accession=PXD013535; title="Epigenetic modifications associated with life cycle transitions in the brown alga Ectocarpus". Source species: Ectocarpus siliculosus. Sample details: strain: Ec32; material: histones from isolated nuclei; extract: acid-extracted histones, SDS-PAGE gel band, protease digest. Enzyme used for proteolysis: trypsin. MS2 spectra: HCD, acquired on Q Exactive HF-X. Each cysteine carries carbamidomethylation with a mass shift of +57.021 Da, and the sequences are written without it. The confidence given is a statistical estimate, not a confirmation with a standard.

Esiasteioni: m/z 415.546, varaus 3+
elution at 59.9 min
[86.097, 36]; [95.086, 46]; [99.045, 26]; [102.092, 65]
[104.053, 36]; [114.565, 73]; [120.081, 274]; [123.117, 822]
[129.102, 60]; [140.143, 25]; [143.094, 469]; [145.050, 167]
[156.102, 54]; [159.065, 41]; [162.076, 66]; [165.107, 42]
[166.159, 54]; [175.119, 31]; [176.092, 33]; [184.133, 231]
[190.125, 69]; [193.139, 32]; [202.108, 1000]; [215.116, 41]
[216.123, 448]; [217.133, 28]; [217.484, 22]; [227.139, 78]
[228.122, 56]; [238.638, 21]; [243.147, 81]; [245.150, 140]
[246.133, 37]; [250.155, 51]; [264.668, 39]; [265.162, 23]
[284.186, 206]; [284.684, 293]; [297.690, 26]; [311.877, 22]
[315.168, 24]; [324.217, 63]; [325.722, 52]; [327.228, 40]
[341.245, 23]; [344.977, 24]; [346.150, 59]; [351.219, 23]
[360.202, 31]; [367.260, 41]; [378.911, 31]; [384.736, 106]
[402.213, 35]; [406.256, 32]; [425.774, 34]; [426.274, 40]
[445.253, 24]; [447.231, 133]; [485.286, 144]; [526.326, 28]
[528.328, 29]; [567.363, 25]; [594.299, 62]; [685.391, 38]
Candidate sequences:
1. MKFPFFSNAR | fairly high, 90%
Modifications: none
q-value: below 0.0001
From protein: CbbX protein (cbbX, D8LPQ0)
Location: 350-359
Organism: Ectocarpus siliculosus
Precursor neutral mass: 1243.616 Da
Order not shown by the fragments: M1-F5, N8-A9
Assigned peaks:
- y1, 175.119
- y3, 360.202
- y4, 447.231
- y5, 594.299
- y4-H2O²⁺, 215.116
- immonium M, 104.053
- immonium F, 120.081